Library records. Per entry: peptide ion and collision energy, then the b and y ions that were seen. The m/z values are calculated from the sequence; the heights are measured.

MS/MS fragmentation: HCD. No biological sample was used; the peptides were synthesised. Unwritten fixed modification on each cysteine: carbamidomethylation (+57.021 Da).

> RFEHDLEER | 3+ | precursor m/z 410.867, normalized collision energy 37
175.119 39 <y1>, 285.643 33 <b4^2+>, 304.162 47 <y2>,
343.156 33 <b5^2+>, 399.698 5 <b6^2+>, 433.219 100 <b3>,
546.288 25 <y4>, 570.278 6 <b4>, 661.315 18 <y5>,
685.305 7 <b5>, 798.389 1 <b6>

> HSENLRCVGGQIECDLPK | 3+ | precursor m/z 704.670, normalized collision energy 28
147.113 8 <y1>, 225.098 21 <b2>, 244.166 83 <y2>,
357.250 25 <y3>, 498.738 8 <b8^2+>, 527.248 8 <b9^2+>,
619.788 25 <b11^2+>, 632.307 4 <y5>, 676.330 17 <b12^2+>,
740.852 21 <b13^2+>, 761.350 8 <y6>, 874.434 4 <y7>,
878.380 100 <b15^2+>, 879.935 8 <y15^2+>, 934.923 50 <b16^2+>,
944.456 33 <y16^2+>, 987.972 79 <y17^2+>, 996.468 4 <b8>,
1116.535 8 <y10>

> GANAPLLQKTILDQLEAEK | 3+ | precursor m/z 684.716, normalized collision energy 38
129.066 49 <b2>, 147.113 34 <y1>, 243.109 100 <b3>,
276.155 17 <y2>, 314.146 27 <b4>, 347.193 46 <y3>,
411.199 3 <b5>, 476.235 30 <y4>, 589.319 18 <y5>,
637.367 4 <b7>, 644.361 7 <y11^2+>, 708.391 3 <y12^2+>,
717.378 26 <y6>, 764.933 7 <y13^2+>, 765.425 9 <b8>,
832.405 45 <y7>, 870.001 13 <y15^2+>, 905.520 3 <y16^2+>,
945.489 57 <y8>, 994.568 4 <b10>, 1058.573 21 <y9>,
1159.620 36 <y10>, 1287.715 19 <y11>, 1415.774 4 <y12>,
1528.858 2 <y13>

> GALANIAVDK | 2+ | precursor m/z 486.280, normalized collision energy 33
129.066 14 <b2>, 147.113 24 <y1>, 242.150 38 <b3>,
262.140 36 <y2>, 313.187 4 <b4>, 361.208 28 <y3>,
422.250 2 <y8^2+>, 427.230 2 <b5>, 432.245 44 <y4>,
540.314 2 <b6>, 545.329 20 <y5>, 659.372 64 <y6>,
730.409 100 <y7>, 843.493 23 <y8>